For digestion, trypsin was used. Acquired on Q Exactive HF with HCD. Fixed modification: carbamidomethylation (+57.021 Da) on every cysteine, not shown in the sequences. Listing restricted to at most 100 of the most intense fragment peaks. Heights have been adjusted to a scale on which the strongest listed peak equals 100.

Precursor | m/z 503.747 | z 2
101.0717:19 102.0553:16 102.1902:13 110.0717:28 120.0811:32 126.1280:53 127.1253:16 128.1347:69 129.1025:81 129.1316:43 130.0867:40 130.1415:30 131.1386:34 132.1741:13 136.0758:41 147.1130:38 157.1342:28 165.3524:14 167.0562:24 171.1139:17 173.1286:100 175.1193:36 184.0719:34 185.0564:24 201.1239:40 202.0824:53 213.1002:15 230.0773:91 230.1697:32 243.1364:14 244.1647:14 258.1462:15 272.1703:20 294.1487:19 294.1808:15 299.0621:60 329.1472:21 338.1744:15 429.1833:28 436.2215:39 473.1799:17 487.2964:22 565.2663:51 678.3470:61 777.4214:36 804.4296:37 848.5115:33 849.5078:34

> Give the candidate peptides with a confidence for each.
* NDVIEGTMK: near certain, 99%

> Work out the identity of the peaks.
E immonium at 102.06, y1-H2O+ at 129.10, y1-NH3+ at 130.09, y1+ at 147.11, a2+ at 202.08, b2+ at 230.08, b3+ at 329.15, y4+ at 436.22, y5+ at 565.27, y6+ at 678.35, y7+ at 777.42

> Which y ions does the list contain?
y1, y4, y5, y6 and y7.